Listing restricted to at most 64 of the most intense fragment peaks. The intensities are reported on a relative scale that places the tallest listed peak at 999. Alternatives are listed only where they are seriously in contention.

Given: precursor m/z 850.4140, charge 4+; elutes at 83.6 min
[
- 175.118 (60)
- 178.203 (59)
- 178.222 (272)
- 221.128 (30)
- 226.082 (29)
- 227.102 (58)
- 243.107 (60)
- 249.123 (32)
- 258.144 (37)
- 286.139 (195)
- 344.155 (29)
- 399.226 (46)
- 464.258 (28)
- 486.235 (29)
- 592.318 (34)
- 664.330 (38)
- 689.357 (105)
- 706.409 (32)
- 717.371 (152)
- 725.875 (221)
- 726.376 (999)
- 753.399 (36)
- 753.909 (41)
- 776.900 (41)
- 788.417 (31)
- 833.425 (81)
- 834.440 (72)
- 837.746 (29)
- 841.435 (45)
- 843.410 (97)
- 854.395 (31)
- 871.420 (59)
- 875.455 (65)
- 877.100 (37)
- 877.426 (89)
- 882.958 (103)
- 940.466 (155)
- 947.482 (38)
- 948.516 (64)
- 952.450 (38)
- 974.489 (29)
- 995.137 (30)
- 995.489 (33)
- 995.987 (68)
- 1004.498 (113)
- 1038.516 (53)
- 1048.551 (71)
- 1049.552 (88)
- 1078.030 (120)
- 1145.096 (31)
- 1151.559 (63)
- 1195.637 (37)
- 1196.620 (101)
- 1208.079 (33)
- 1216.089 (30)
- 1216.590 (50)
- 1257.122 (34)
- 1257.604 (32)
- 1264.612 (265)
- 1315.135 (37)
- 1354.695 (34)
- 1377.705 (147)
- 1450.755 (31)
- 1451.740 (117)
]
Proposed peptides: {"DGLLENQTPEFFQDVC(+57.02)KPK(+114.04)YSGTLNLDR": 0.98}
Modified residues: carbamidomethylation on C16 and a diglycine remnant of ubiquitin on K19 | Molecular formula: C148H228N40O50S | Calculated monoisotopic mass: 3397.6249 Da | Precursor error: +0.6 ppm | Cleavages seen: 17 of 27 | From protein: Fatty acid synthase (FASN, P49327) | Residues: 1977-2004 | Precursor neutral mass: 3397.627 Da | Residues the ladder does not order: D1-L3, E5-Q7, P18-K19, G22-D27
Peak identities:
- y1, 175.118
- a3, 258.144
- b3, 286.139
- internal NQT, 344.155
- b4, 399.226
- y11++, 689.357
- y12++, 753.399
- y7, 788.417
- y13++, 833.425
- y20+++, 843.410
- b8-NH3, 854.395
- b8, 871.420
- y8, 875.455
- y21+++, 877.100
- y14++, 882.958
- y15++, 940.466
- y16-H2O++, 995.489
- y16-NH3++, 995.987
- y16++, 1004.498
- y9, 1038.516
- y17++, 1078.030
- y18++, 1151.559
- y19++, 1216.089
- y19++ iso1, 1216.590
- y20++, 1264.612
- y21++, 1315.135
- y11, 1377.705

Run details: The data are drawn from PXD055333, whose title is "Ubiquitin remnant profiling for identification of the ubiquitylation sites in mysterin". The sample comes from Homo sapiens. Sample details: strain: HEK293T; material: cells; genotype: mysterin ATPase mutant (K2426A/K2775A) overexpression; extract: K-ε-GG ubiquitin remnant peptide enrichment. The digestion used trypsin. Spectra were acquired by HCD fragmentation; the instrument was Orbitrap Fusion Lumos.